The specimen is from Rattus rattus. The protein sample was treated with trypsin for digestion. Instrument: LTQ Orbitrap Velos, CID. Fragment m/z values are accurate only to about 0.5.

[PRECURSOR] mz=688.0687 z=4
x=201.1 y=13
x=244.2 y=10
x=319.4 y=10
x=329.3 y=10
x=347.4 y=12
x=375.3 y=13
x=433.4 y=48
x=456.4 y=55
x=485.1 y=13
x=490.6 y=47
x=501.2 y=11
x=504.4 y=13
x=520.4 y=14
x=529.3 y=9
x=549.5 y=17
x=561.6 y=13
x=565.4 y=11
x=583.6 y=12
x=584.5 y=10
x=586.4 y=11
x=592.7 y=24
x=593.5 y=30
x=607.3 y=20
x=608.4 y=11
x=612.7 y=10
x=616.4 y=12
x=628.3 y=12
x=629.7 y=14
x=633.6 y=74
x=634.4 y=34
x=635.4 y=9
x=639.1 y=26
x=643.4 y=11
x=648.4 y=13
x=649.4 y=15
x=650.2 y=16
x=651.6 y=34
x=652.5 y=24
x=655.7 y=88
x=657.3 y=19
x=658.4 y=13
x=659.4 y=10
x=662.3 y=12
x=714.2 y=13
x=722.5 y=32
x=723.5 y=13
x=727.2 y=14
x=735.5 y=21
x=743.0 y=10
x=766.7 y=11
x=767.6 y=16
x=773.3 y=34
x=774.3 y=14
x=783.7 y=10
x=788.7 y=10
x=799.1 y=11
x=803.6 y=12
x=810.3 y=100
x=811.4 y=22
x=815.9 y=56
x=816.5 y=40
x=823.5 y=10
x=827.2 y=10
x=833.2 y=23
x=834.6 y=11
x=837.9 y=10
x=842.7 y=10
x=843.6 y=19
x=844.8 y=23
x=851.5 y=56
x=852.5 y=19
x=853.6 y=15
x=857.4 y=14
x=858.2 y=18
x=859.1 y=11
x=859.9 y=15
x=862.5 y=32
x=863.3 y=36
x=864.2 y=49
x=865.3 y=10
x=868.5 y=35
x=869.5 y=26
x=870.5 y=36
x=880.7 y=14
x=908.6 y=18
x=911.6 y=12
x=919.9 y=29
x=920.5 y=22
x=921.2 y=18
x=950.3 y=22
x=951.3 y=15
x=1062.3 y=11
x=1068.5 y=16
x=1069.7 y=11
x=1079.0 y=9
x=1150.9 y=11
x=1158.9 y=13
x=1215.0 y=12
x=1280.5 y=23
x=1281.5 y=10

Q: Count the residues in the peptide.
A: Residue count: 18.

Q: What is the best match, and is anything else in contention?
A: [iTRAQ8plex]-QC[Carbamidomethyl]EEGC[Carbamidomethyl]PDRESGEGC[Carbamidomethyl]SK[iTRAQ8plex]R (prob. 99%)

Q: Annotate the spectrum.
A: y5 (911.6) | y5^2+ (456.4) | y7^2+ (549.5) | y10^2+ (735.5) | y10^3+ (490.6) | y14^2+ (950.3) | y16^2+ (1079.0) | y17^3+ (773.3) | b1 (433.4) | b2 (593.5) | b3 (722.5) | b4 (851.5) | b5 (908.6) | b6 (1068.5) | b8 (1280.5) | b10^2+ (783.7) | b11^2+ (827.2) | a2 (565.4) | b3 M+1 (723.5) | b4 M+1 (852.5) | b6 M+1 (1069.7) | b8 M+1 (1281.5)